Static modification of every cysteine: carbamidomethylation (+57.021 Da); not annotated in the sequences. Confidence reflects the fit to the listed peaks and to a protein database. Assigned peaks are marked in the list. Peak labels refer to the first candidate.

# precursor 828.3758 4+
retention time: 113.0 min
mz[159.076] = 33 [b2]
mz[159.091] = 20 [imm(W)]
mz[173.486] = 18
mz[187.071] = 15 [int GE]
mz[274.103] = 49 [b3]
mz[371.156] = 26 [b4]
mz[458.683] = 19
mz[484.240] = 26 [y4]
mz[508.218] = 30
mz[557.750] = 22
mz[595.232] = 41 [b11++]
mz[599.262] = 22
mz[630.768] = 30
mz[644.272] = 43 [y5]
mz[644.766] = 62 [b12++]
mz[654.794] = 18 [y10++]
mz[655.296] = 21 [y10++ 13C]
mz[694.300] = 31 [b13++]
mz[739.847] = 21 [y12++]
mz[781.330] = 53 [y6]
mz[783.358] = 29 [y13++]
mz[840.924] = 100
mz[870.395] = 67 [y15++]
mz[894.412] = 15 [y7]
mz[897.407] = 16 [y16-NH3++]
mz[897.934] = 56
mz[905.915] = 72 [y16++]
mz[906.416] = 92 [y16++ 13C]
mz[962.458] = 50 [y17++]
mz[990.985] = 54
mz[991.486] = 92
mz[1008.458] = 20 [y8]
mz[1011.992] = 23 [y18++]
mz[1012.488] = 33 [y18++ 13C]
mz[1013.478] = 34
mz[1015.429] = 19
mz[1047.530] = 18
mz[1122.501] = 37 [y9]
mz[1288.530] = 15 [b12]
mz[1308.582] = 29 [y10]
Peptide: TGDPSGERNDCVVLASSSGLWNNIHCSSYK - secure
PTMs: only the fixed ones
Theoretical neutral mass: 3309.4779 Da
Intensity explained: 65%
Bond coverage: 17 of 29
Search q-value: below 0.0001
Protein's organism: Mus musculus
Neutral mass: 3309.474 Da
Order not shown by the fragments: T1-G2, S5-C11, G19-L20, S27-K30

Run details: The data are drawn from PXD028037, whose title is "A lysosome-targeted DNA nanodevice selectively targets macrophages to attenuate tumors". Organism of origin: Mus musculus. Cells lysed in 4% sodium deoxycholate, reduced with DTT, alkylated with iodoacetamide, trypsin digested overnight, SDC removed by TFA precipitation, desalted on Oasis HLB µElution plate; LC-MS/MS on Orbitrap Fusion Lumos. Proteolytic enzyme: trypsin. The instrument in this experiment was Orbitrap Fusion Lumos; ions were fragmented by HCD.